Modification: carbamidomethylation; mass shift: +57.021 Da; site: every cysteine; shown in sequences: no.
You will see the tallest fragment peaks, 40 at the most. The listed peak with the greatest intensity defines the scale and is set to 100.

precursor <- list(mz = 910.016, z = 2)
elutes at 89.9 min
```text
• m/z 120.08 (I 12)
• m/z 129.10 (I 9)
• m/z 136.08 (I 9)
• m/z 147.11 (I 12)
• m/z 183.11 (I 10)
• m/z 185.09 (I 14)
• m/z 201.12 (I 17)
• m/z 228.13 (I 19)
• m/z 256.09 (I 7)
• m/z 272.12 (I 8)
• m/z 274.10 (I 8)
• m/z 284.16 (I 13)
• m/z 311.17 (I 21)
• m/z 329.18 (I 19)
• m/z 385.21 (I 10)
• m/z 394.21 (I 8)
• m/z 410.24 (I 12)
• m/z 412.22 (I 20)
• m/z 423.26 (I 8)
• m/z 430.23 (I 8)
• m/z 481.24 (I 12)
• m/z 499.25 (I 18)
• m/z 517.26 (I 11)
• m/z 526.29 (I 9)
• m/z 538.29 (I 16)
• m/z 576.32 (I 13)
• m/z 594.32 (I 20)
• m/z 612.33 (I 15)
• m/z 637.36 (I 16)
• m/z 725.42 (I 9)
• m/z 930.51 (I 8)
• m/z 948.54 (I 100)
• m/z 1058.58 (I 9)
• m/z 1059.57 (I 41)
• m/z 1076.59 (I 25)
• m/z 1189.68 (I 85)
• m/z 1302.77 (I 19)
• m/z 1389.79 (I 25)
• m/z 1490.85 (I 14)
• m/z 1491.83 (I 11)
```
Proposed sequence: GAVTTSIIQPTIVDYLK
Reliability: confident
Calculated monoisotopic mass: 1818.0139 Da
Bonds covered: 11 of 16
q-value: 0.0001
Observed mass: 1818.017 Da
Stretches of unproven order: G1-V3, P10-I12, Y15-L16
Interpreted peaks: 147.11 = y1, 423.26 = y3, 538.29 = y4, 637.36 = y5, 948.54 = y8, 1076.59 = y9, 1189.68 = y10, 1302.77 = y11, 1389.79 = y12, 1490.85 = y13, 228.13 = b3, 329.18 = b4, 430.23 = b5, 517.26 = b6, 129.10 = y1-H2O, 1058.58 = y9-H2O, 1059.57 = y9-NH3, 311.17 = b4-H2O, 412.22 = b5-H2O, 499.25 = b6-H2O, 612.33 = b7-H2O, 725.42 = b8-H2O, 183.11 = internal VT-H2O, 201.12 = internal VT, 526.29 = internal PTIVD, 136.08 = immonium Y

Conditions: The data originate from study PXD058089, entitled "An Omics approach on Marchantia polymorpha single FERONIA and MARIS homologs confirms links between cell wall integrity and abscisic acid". Derived from Marchantia polymorpha. Sample conditions: run type: fraction series; material: thallus with rhizoids; pooled conditions: Tak-1, Tak-2, Mpfer-1, Mpmri-1; extract: strong cation exchange fractionation; fraction: SCX fraction 5. The proteins had been digested by trypsin. Data were collected with HCD fragmentation on Q Exactive Plus.